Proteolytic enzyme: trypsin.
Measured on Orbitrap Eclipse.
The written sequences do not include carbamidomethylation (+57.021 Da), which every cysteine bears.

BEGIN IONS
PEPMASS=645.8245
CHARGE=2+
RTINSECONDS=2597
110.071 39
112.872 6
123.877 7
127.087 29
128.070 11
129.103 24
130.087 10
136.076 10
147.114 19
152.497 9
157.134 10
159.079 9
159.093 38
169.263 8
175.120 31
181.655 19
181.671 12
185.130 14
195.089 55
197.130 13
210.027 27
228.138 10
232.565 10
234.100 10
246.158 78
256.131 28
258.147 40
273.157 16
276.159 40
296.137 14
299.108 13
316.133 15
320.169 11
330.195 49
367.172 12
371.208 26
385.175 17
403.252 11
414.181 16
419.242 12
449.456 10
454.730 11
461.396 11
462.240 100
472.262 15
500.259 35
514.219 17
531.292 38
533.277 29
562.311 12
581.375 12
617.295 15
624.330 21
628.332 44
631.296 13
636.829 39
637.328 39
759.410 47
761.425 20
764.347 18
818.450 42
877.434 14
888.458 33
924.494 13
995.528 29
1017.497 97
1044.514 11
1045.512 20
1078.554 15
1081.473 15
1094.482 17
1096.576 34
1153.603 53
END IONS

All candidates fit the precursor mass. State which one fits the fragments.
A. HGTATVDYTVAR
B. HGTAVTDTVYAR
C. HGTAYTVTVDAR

C - HGTAYTVTVDAR. Matches among the b and y ions: 10 for A, 10 for B and 12 for C.

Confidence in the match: 99%
Annotated peaks: 110.071 (imm(H)) | 136.076 (imm(Y)) | 175.120 (y1) | 195.089 (b2) | 246.158 (y2) | 296.137 (b3) | 367.172 (b4) | 631.296 (b6) | 636.829 (p-H2O++) | 637.328 (p-NH3++) | 761.425 (y7) | 924.494 (y8) | 995.528 (y9) | 1045.512 (b10) | 1078.554 (y10-H2O) | 1096.576 (y10) | 1153.603 (y11)